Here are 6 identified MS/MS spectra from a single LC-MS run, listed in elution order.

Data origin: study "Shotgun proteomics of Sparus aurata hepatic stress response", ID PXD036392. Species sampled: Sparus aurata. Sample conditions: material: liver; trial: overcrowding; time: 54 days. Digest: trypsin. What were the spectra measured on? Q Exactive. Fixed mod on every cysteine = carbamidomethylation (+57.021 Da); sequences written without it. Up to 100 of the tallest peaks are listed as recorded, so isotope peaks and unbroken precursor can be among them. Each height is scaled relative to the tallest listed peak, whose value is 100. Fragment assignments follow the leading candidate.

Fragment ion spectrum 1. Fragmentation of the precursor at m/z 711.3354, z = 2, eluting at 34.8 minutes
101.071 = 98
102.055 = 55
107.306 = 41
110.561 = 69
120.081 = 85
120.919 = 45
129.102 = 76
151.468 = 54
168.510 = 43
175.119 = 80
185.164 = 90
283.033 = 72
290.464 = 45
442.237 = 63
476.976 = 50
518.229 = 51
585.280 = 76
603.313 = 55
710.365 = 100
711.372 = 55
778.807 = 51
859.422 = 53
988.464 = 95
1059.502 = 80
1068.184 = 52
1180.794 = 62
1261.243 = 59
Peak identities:
- 175.119: y1+
- 603.313: y5+
- 859.422: y7+
- 988.464: y8+
- 1059.502: y9+
- 585.280: y10-H2O++
- 101.071: Imm-Q
- 102.055: Imm-E
- 120.081: Imm-F
Peptide call: FSQAEQQDALER, good
Mods: none
Precursor mass error: -1.4 ppm
Explained intensity: 39%

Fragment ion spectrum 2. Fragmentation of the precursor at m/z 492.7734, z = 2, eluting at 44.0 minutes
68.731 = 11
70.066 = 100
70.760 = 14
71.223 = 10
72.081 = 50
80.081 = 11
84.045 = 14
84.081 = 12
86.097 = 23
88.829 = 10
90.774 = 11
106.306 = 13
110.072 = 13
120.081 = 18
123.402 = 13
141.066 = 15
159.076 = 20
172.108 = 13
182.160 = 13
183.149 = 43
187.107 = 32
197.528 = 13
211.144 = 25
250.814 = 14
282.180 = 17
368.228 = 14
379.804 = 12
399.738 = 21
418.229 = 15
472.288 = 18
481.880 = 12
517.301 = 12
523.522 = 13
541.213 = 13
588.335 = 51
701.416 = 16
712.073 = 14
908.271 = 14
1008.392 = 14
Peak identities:
- 418.229: y4+
- 517.301: y5+
- 588.335: y6+
- 701.416: y7+
- 399.738: y8++
- 159.076: a2+
- 183.149: int PL-CO
- 211.144: int PL
- 282.180: int PLA
- 70.066: Imm-P
- 72.081: Imm-V
- 84.045: Imm-E-H2O
- 84.081: Imm-K-NH3
- 86.097: Imm-L/I
Peptide call: ADPLAVAAEK, firm
Mods: none
Precursor mass error: +3.5 ppm
Explained intensity: 55%

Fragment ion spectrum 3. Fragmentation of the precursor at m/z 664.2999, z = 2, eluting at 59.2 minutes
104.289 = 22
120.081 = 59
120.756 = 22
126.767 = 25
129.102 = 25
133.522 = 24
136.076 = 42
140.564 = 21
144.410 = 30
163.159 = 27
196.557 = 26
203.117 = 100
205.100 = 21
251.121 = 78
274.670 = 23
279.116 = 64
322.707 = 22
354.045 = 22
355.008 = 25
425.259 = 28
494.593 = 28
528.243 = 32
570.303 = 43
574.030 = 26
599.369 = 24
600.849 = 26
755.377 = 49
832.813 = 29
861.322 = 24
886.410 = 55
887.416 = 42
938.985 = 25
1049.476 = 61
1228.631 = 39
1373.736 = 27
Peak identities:
- 425.259: y3+
- 755.377: y6+
- 886.410: y7+
- 1049.476: y8+
- 279.116: b2+
- 251.121: a2+
- 120.081: Imm-F
- 136.076: Imm-Y
- 887.416: y7+ isotope
Peptide call: FMYMTNDLHR, good
Mods: none
Precursor mass error: +0.3 ppm
Explained intensity: 39%

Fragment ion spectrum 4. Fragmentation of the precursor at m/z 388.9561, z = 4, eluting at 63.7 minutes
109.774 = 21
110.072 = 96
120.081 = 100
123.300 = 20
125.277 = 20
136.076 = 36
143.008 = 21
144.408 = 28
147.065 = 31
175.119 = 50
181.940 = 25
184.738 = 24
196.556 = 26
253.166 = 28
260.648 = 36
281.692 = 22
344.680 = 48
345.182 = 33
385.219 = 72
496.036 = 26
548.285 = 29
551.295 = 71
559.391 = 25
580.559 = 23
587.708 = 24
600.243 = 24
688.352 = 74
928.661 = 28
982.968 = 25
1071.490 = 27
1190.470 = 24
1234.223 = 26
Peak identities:
- 175.119: y1+
- 551.295: y4+
- 688.352: y5+
- 344.680: y5++
- 385.219: b3+
- 548.285: b4+
- 253.166: b2-NH3+
- 110.072: Imm-H
- 120.081: Imm-F
- 136.076: Imm-Y
- 345.182: y5++ isotope
Peptide call: IRDYAFVHFTQR, good
Mods: none
Precursor mass error: +0.4 ppm
Explained intensity: 55%

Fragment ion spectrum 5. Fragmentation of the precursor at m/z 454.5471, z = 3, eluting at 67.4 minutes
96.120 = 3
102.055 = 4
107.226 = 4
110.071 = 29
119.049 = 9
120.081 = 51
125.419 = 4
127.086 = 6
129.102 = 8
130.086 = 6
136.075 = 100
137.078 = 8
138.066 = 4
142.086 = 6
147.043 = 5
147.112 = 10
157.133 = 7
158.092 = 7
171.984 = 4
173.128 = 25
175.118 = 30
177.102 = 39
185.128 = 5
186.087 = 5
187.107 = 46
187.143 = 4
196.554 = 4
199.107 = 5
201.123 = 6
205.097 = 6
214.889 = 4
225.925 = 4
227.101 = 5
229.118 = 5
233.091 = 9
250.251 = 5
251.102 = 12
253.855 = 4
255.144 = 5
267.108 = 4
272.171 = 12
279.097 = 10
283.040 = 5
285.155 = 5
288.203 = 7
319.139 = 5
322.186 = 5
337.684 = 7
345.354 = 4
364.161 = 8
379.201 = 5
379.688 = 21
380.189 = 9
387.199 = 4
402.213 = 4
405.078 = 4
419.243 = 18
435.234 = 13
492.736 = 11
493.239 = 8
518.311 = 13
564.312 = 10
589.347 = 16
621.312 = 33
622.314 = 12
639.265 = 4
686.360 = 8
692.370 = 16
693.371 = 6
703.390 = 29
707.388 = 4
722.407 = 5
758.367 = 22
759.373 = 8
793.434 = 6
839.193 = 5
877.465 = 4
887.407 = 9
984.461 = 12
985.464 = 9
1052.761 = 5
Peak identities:
- 175.118: y1+
- 272.171: y2+
- 435.234: y3+
- 621.312: y4+
- 758.367: y5+
- 379.688: y5++
- 887.407: y6+
- 984.461: y7+
- 492.736: y7++
- 279.097: b2+
- 158.092: y1-NH3+
- 255.144: y2-NH3+
- 251.102: a2+
- 364.161: int PEH
- 102.055: Imm-E
- 110.071: Imm-H
- 136.075: Imm-Y
- 137.078: Imm-Y isotope
- 380.189: y5++ isotope
- 493.239: y7++ isotope
- 622.314: y4+ isotope
- 759.373: y5+ isotope
- 985.464: y7+ isotope
Peptide call: YDVPEHWYPR, firm
Mods: none
Precursor mass error: -0.4 ppm
Explained intensity: 43%

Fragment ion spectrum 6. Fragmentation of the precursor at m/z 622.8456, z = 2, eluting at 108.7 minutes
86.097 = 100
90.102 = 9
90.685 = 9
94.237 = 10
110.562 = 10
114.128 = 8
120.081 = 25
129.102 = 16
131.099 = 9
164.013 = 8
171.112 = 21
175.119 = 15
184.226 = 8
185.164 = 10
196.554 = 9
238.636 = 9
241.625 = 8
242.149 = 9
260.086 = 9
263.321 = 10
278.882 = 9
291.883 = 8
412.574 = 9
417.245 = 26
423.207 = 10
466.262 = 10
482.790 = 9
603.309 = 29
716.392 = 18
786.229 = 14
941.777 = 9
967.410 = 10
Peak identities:
- 175.119: y1+
- 417.245: y3+
- 603.309: y5+
- 716.392: y6+
- 171.112: b2+
- 242.149: b3+
- 86.097: Imm-L/I
Peptide call: LGASSLLADIER, firm
Mods: none
Precursor mass error: -0.5 ppm
Explained intensity: 46%